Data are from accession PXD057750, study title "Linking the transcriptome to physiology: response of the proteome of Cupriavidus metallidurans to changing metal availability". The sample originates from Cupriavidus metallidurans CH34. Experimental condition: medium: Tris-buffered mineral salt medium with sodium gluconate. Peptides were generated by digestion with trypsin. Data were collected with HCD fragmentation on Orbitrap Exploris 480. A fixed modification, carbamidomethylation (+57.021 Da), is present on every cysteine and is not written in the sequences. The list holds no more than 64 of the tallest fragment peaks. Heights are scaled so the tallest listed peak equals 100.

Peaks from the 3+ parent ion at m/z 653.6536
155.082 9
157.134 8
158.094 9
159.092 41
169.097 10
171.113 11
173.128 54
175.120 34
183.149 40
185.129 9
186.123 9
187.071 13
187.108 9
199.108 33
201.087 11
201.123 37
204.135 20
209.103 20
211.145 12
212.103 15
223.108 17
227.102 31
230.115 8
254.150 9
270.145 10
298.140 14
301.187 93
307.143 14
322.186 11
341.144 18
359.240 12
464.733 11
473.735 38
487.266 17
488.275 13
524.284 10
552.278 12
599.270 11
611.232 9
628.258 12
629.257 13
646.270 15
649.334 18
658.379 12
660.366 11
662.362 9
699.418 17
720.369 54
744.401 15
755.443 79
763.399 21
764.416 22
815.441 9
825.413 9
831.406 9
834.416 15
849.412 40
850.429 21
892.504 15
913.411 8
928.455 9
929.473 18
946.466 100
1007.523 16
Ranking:
#1 QTAEDTVADVNASGLWPGK	probable
Mods: none | Monoisotopic mass: 1957.9381 Da | Mass error: +0.4 ppm | Explained intensity: 21% | From protein: Peptide methionine sulfoxide reductase MsrA (msrA, Q1LEK7) | Species: Cupriavidus metallidurans
Identified fragments:
159.092 Imm-W
186.123 y(2)-H2O
187.108 y(2)-NH3
204.135 y(2)
212.103 b(2)-H2O
230.115 b(2)
301.187 y(3)
487.266 y(4)
628.258 b(6)-H2O
646.270 b(6)
744.401 y(7)
815.441 y(8)
929.473 y(9)